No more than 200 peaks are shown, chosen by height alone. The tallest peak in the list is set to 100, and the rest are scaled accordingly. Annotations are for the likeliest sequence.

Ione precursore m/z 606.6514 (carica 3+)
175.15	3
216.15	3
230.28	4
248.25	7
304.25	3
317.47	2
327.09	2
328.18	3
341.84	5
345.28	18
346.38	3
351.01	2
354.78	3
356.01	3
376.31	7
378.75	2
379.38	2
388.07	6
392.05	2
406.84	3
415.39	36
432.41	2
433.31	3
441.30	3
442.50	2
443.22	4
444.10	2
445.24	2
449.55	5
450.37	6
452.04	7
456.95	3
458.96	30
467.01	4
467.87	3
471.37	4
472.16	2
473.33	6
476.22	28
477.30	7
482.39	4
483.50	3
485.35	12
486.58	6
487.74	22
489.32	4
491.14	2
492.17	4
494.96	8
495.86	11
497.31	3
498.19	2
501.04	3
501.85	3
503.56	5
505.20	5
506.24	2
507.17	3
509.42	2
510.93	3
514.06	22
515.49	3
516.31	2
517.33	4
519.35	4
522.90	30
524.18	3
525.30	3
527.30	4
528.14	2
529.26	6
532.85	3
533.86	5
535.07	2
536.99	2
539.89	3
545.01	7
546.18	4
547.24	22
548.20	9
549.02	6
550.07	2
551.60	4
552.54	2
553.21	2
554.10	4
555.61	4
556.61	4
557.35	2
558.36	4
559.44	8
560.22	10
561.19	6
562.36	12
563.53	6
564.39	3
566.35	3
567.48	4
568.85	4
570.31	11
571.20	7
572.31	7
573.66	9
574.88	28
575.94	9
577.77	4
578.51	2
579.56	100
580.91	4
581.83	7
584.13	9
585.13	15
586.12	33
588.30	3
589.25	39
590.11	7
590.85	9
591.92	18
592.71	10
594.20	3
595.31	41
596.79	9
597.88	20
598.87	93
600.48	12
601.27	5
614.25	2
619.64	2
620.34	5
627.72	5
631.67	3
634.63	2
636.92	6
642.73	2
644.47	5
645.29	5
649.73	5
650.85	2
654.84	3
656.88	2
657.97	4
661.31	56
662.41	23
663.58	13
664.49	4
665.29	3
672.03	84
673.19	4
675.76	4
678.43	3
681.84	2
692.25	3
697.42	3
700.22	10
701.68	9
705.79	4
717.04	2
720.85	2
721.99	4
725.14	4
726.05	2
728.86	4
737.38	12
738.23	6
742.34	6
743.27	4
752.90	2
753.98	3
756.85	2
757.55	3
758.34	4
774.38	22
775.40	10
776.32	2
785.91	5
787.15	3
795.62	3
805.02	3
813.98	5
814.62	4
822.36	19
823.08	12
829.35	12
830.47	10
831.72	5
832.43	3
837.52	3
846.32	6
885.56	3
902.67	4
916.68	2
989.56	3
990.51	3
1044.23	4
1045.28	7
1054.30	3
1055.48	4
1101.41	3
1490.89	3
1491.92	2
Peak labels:
175.15 y1
345.28 y2
415.39 b6 2+
458.96 b7 2+
476.22 y3
477.30 y3 iso1
485.35 b3
522.90 b8 2+
547.24 y4
548.20 y4 iso1
560.22 y9 2+
570.31 b9-H2O 2+
572.31 b4
579.56 b9 2+
661.31 y5
662.41 y5 iso1
672.03 b11 2+
700.22 b5
737.38 b12 2+
774.38 y6
775.40 y6 iso1
822.36 b13 2+
829.35 b6
989.56 y8
Putative peptide: [+229.1629]-GPTSQESQLNAMK[+42.0106]R - near certain, 99%
Molecular formula: C72[13C]4H129N22[15N]O26S
Matched intensity: 36%
Backbone bonds with an ion: 11 of 13
From protein: Integrator complex subunit 12 (INTS12, Q96CB8)
Location: 434-447
Species: Homo sapiens
Stretches of unproven order: G1-T3

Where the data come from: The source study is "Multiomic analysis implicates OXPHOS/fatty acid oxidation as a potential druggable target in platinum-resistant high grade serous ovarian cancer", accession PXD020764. Species of origin: Homo sapiens. Experimental condition: material: cells; health: high grade serous ovarian cancer; extract: acetyl-lysine peptide enrichment (acetylome); multiplexed conditions: cell line pairs (platinum-sensitive and resistant), carboplatin 8 h, 24 h or vehicle, plus bridge channel. Proteins were proteolysed with trypsin. Precursors were fragmented using CID; instrument: Orbitrap Fusion. The fragment scans are low resolution (about ±0.5 m/z).